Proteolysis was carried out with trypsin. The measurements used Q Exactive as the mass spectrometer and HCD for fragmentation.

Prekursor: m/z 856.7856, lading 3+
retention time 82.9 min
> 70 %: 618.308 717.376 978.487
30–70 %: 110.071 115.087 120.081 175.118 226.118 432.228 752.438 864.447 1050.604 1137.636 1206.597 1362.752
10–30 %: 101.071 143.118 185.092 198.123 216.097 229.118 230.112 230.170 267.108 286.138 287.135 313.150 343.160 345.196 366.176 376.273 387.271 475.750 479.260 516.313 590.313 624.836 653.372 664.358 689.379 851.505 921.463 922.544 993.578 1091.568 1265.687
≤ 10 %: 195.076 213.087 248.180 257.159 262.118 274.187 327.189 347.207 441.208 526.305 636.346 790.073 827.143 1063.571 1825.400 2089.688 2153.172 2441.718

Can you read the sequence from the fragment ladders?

Precursor (3+) at m/z 856.7856: neutral mass 2567.335 Da.

y fragments, read from the C-terminus, starting with one water and one proton (19.018):
y1 175.118: +156.100 = R
y2 274.187: +99.069 = V
y3 387.271: +113.084 = L/I
y4 516.313: +129.042 = E
y5 653.372: +137.059 = H
y6 752.438: +99.066 = V
y7 851.505: +99.067 = V
y8 922.544: +71.039 = A
y9 993.578: +71.034 = A
y10 1050.604: +57.026 = G
y11 1137.636: +87.032 = S
y12 1265.687: +128.051 = Q
y13 1362.752: +97.065 = P
Subtract the last y ion from the whole peptide (MH+): 1205.59 = residues left unassigned

b series, read from the N-terminus, beginning at a proton (1.007):
b1 345.196: +344.189 = D with the terminal +229.16
b2 432.228: +87.032 = S
b3 618.308: +186.080 = W
b4 717.376: +99.068 = V
b5 864.447: +147.071 = F
b6 921.463: +57.016 = G
b7 978.487: +57.024 = G
b8 1091.568: +113.081 = L/I
b9 1206.597: +115.029 = D

Match = (tmt)-DSWVFGGIDPQSGAAVVHEIVR, mass (calc.) = 2567.334 Da. These steps cannot tell L from I.

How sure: 99%
Interpreted peaks:
mz,ion
717.38,b4
618.31,b3
978.49,b7
120.08,immonium F
226.12,internal PQ
1137.64,y11
1206.60,b9
1362.75,y13
110.07,immonium H
432.23,b2
1050.60,y10
864.45,b5
752.44,y6
175.12,y1
653.37,y5
922.54,y8
590.31,a3
345.20,b1
689.38,a4
921.46,b6
387.27,y3
516.31,y4
198.12,internal PQ-CO
185.09,internal DP-CO
101.07,immonium Q
993.58,y9
851.51,y7
343.16,internal GGID
1091.57,b8
216.10,internal QS
313.15,internal PQS
230.17,tag ion
286.14,internal GID
267.11,internal HE
229.12,internal ID
479.26,internal VHEI
366.18,internal VHE
1265.69,y12
624.84,y12-NH3++
287.14,internal SGAA
636.35,y5-NH3
1063.57,a8
213.09,internal DP
262.12,internal FGG
441.21,internal PQSGA
327.19,y5++
257.16,y2-NH3
274.19,y2